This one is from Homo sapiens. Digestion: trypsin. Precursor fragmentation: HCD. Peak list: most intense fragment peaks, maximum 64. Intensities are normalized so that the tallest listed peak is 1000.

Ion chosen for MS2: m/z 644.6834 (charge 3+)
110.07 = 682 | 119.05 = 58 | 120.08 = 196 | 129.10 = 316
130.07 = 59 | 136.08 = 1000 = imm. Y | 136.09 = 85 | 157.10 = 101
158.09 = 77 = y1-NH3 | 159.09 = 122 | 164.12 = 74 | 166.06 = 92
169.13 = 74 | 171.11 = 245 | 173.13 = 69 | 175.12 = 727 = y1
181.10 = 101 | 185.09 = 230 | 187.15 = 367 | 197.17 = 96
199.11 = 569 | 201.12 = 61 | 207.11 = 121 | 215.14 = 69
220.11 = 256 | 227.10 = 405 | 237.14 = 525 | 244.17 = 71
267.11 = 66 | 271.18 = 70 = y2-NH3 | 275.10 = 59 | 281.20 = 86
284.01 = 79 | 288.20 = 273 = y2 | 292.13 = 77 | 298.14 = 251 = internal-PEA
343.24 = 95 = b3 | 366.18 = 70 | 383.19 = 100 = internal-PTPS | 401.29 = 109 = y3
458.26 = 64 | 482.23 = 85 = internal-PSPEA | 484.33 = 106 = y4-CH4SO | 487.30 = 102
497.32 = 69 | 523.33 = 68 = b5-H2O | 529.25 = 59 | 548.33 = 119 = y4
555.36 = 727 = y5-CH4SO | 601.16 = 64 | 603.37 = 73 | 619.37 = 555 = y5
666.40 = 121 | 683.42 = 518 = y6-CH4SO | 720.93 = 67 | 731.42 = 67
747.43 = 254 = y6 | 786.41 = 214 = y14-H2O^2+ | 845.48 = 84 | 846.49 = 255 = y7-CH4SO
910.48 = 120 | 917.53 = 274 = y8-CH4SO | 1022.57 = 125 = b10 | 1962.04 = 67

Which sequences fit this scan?
  KTLPTPSPEAYQAM(+15.99)LLR | high

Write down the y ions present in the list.
y1, y2, y3, y4, y5 and y6.

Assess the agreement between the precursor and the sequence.
The calculated m/z comes out at 644.6802, for an error of +5.0 ppm.

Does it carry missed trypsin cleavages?
Yes, 1: after K1.